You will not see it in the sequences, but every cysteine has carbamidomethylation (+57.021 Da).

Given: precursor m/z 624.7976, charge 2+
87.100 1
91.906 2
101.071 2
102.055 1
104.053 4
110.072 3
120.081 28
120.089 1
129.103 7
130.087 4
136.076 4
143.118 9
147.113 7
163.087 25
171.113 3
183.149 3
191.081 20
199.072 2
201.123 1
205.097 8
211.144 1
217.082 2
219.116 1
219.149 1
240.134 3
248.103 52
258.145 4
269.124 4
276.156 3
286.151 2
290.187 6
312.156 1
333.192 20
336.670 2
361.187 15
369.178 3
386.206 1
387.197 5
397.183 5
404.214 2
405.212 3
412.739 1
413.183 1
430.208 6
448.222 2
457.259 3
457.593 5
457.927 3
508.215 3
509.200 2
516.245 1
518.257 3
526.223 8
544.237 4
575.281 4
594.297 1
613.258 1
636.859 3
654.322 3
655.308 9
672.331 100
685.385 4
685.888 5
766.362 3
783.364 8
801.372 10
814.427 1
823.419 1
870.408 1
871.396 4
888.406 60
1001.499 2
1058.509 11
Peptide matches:
* [Carbamyl]-FGISEPGNQEK: confident
Modified residues: carbamylation on the N-terminus
Calculated mass: 1247.5782 Da
Precursor mass error: +1.9 ppm
Share of listed intensity explained: 82%
Backbone bonds with an ion: 10 of 10
Neutral mass: 1247.581 Da
Order not fixed by the main ion series: none
Peak identities: 147.11 = y1; 276.16 = y2; 404.21 = y3; 518.26 = y4; 575.28 = y5; 672.33 = y6; 336.67 = y6^2; 801.37 = y7; 888.41 = y8; 1001.50 = y9; 1058.51 = y10; 191.08 = b1; 248.10 = b2; 361.19 = b3; 448.22 = b4; 129.10 = y1-H2O; 130.09 = y1-NH3; 258.15 = y2-H2O; 386.21 = y3-H2O; 654.32 = y6-H2O; 655.31 = y6-NH3; 783.36 = y7-H2O; 430.21 = b4-H2O; 163.09 = a1; 333.19 = a3; 143.12 = int GI-CO; 171.11 = int GI; 199.07 = int SE-H2O; 201.12 = int IS; 217.08 = int SE; 269.12 = int PGN; 397.18 = int PGNQ; 526.22 = int PGNQE; 101.07 = Imm-Q; 102.06 = Imm-E; 120.08 = Imm-F

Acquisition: The sample comes from Homo sapiens. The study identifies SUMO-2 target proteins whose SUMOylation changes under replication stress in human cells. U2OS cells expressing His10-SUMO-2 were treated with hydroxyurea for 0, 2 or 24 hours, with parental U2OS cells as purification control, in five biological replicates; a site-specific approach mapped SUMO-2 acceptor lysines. Experimental condition: strain: U2OS; treatment: hydroxyurea; time: 24 h; extract: His10-SUMO-2 conjugate purification (denaturing). Proteolysis was carried out with trypsin. Which fragmentation method? HCD.